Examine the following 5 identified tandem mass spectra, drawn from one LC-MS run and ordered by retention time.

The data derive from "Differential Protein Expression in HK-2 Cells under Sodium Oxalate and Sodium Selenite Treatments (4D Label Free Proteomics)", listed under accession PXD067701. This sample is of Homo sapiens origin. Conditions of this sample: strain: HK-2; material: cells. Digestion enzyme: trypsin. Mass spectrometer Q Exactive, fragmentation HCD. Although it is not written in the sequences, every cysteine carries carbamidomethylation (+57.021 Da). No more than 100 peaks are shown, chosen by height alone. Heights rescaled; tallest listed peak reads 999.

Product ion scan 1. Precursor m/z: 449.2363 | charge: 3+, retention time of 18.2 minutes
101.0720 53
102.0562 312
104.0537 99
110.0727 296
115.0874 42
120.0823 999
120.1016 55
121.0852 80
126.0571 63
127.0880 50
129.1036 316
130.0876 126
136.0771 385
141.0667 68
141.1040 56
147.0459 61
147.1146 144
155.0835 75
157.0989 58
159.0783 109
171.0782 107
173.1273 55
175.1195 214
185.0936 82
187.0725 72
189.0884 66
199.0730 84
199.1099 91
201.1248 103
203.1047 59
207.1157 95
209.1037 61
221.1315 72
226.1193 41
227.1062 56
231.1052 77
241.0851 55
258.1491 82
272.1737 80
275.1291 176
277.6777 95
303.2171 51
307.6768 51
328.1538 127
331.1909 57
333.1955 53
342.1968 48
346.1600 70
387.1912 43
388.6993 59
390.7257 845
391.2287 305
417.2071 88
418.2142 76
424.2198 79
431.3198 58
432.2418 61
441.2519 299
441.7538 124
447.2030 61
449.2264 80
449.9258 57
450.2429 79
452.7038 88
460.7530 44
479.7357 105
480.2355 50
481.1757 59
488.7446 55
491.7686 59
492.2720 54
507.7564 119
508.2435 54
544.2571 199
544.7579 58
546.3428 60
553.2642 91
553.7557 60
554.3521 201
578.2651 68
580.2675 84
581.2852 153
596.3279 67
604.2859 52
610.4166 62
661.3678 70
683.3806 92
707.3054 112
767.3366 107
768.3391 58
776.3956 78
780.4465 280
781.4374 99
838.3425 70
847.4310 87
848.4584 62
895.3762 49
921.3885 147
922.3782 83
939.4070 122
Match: ESFTTPEGPKPR
Reliability: 99%
Modifications: none | Chemical formula: C59H92N16O20 | Precursor mass error: +14.6 ppm | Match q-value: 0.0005 | Specificity: one end was not made by the enzyme
Ions assigned:
102.0562  a1
120.0823  imm(F)
121.0852  imm(F) 13C
175.1195  y1
189.0884  a2
199.0730  b2-H2O
272.1737  y2
277.6777  y5^2+
328.1538  internal TPE
333.1955  y6-H2O^2+
342.1968  y6^2+
390.7257  y7^2+
391.2287  y7^2+ 13C
432.2418  y8-H2O^2+
441.2519  y8^2+
441.7538  y8^2+ 13C
491.7686  y9^2+
492.2720  y9^2+ 13C
554.3521  y5
683.3806  y6
780.4465  y7

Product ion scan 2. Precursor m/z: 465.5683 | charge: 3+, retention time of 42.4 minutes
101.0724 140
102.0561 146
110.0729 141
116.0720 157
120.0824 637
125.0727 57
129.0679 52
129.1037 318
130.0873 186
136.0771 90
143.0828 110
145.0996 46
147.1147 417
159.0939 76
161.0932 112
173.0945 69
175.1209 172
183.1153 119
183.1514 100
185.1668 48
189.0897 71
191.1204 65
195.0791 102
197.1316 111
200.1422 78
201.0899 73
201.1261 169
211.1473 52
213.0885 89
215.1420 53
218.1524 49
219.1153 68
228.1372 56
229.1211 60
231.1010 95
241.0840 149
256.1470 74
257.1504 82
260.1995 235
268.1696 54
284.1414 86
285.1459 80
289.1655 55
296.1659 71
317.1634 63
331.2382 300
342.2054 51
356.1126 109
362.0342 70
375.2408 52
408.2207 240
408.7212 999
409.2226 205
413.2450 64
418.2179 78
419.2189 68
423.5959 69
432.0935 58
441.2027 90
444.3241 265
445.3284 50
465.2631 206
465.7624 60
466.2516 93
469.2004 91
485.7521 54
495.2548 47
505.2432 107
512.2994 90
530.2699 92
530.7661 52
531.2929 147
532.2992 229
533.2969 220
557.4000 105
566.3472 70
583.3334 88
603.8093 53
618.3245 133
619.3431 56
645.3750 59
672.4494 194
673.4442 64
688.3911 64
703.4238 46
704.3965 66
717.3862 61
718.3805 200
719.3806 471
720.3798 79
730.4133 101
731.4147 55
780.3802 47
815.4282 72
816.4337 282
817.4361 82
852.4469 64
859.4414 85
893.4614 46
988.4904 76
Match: STFAEEFAHSIR
Reliability: 98%
Modifications: none | Chemical formula: C62H91N17O20 | Precursor mass error: +14.6 ppm | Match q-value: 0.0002 | Specificity: one end was not made by the enzyme
Ions assigned:
102.0561  imm(E)
110.0729  imm(H)
120.0824  imm(F)
161.0932  a2
175.1209  y1
189.0897  b2
375.2408  y3
485.7521  y8-H2O^2+
512.2994  y4
530.2699  y9^2+
583.3334  y5
603.8093  y10^2+
730.4133  y6
731.4147  y6 13C
859.4414  y7
988.4904  y8

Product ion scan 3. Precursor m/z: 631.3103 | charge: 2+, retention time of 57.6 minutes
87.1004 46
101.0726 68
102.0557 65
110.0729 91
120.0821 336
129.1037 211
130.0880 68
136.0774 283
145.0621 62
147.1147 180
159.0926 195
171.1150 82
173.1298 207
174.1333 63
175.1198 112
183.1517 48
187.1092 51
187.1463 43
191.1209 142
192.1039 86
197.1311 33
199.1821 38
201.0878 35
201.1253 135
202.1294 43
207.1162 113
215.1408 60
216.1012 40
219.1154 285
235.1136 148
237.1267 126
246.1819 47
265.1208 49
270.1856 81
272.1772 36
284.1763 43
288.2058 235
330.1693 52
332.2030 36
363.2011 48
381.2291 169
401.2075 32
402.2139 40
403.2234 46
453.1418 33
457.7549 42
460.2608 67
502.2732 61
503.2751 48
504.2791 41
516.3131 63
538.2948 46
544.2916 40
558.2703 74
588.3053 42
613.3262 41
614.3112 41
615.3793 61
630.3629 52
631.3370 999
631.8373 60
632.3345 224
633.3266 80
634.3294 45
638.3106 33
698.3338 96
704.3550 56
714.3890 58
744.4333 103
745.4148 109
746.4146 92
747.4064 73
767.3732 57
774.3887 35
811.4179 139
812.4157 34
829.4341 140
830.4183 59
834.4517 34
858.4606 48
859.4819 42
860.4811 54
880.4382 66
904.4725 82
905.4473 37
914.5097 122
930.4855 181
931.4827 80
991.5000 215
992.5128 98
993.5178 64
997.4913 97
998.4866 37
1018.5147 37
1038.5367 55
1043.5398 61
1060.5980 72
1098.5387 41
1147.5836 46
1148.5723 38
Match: YTWLCYEVK
Reliability: 90%
Modifications: only the fixed ones | Chemical formula: C60H84N12O16S | Precursor mass error: +16.8 ppm | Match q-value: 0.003 | Specificity: one end was not made by the enzyme
Ions assigned:
102.0557  imm(E)
129.1037  y1-H2O
130.0880  y1-NH3
136.0774  imm(Y)
147.1147  y1
159.0926  imm(W)
237.1267  a2
246.1819  y2
265.1208  b2
538.2948  y4
698.3338  y5
811.4179  y6
812.4157  y6 13C
997.4913  y7
998.4866  y7 13C
1098.5387  y8

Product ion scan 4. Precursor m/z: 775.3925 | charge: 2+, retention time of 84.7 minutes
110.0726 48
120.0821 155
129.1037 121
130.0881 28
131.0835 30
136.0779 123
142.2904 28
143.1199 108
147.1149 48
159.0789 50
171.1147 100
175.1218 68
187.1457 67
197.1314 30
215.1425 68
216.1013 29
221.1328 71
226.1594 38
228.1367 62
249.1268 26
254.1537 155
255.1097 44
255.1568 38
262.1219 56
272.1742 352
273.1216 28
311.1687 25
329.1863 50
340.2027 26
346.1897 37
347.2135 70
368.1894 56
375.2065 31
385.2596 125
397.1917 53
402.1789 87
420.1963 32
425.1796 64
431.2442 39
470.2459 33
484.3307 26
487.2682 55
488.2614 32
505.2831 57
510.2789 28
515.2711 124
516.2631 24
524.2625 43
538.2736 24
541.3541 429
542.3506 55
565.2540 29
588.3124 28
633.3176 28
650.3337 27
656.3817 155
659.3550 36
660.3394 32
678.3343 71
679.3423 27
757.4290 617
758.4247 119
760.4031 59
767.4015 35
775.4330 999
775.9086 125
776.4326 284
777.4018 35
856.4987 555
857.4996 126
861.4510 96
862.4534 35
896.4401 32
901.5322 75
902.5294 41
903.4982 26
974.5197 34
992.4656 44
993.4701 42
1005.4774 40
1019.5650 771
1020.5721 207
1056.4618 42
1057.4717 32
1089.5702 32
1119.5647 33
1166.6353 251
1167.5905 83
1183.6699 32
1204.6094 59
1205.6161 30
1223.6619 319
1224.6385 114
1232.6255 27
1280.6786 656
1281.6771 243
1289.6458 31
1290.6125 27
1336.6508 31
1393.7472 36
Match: LTMDDLTTALEGNR
Reliability: 90%
Modifications: none | Chemical formula: C63H108N18O25S | Precursor mass error: +16.2 ppm | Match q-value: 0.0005 | Specificity: one end was not made by the enzyme
Ions assigned:
175.1218  y1
187.1457  a2
197.1314  b2-H2O
215.1425  b2
346.1897  y3
588.3124  y5
659.3550  y6
760.4031  y7
861.4510  y8
862.4534  y8 13C
974.5197  y9
1089.5702  y10
1204.6094  b11
1205.6161  b11 13C

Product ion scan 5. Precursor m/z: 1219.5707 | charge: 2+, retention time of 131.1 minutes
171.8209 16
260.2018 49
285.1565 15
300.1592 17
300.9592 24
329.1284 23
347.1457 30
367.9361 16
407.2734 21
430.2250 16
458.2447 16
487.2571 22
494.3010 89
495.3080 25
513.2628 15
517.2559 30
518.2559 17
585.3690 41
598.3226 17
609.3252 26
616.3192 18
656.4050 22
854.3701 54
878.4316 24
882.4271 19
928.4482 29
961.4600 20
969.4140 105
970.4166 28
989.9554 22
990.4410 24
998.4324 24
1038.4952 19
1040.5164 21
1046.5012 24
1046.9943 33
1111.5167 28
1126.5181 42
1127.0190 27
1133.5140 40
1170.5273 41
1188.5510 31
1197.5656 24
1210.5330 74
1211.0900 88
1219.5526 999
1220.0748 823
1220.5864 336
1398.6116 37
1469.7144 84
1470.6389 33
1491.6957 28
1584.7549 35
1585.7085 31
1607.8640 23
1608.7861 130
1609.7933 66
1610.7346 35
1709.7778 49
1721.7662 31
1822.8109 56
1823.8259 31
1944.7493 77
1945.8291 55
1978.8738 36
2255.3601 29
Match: VSCLGVTDDGMAVATGSWDSFLK with a sodium ion in place of a proton (+21.982 Da) (unlocalised)
Reliability: 90%
Ions assigned:
260.2018  y2
329.1284  b3-H2O
347.1457  b3
407.2734  y3
494.3010  y4
495.3080  y4 13C
517.2559  b5
518.2559  b5 13C
609.3252  y5
616.3192  b6
854.3701  b8
882.4271  y7
961.4600  y18^2+
969.4140  b9
970.4166  b9 13C
989.9554  y19^2+
1040.5164  y9
1046.5012  y20^2+
1046.9943  y20^2+ 13C
1126.5181  y21^2+
1127.0190  y21^2+ 13C
1398.6116  b14
1469.7144  y14
1584.7549  y15
1721.7662  y16
1822.8109  y17
1823.8259  y17 13C
1978.8738  y19